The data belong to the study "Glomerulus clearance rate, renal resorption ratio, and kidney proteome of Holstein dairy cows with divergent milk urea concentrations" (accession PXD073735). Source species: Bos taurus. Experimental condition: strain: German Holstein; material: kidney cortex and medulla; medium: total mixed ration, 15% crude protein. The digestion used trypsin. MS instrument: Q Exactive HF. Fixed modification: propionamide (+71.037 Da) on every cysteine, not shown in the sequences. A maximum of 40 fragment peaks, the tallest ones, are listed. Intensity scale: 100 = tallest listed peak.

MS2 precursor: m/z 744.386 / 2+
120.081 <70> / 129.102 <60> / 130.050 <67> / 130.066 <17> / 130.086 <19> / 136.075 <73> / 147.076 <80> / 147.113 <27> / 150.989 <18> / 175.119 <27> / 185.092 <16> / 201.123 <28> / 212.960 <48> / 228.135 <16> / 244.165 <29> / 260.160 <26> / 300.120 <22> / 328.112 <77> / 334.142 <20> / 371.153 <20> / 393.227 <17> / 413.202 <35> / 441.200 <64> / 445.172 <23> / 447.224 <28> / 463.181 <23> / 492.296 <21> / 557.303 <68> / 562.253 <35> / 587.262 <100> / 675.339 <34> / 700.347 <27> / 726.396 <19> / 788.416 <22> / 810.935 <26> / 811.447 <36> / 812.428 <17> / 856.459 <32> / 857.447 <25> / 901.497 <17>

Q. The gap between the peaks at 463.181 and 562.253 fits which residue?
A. Subtraction gives 99.072, which matches the residue mass of valine (V) (99.068).

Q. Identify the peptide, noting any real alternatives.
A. DLSM[+15.9949]VILLPDDIQ
Probability correct: 99%

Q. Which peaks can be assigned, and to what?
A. y1-NH3 = 130.050 | y1 = 147.076 | a2 = 201.123 | y2 = 260.160 | PDD internal = 328.112 | SM[+15.9949]V internal = 334.142 | b4-H2O = 445.172 | LSM[+15.9949]V internal = 447.224 | b4 = 463.181 | b5 = 562.253 | y5 = 587.262 | b6 = 675.339 | y6 = 700.347 | b7 = 788.416 | b8 = 901.497

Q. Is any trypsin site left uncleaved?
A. No, none.

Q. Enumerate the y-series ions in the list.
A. y1, y2, y5 and y6.

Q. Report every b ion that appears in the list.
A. b4, b5, b6, b7 and b8.

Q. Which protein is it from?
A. Leukocyte elastase inhibitor (SERPINB1, Q1JPB0), residues 224 to 236.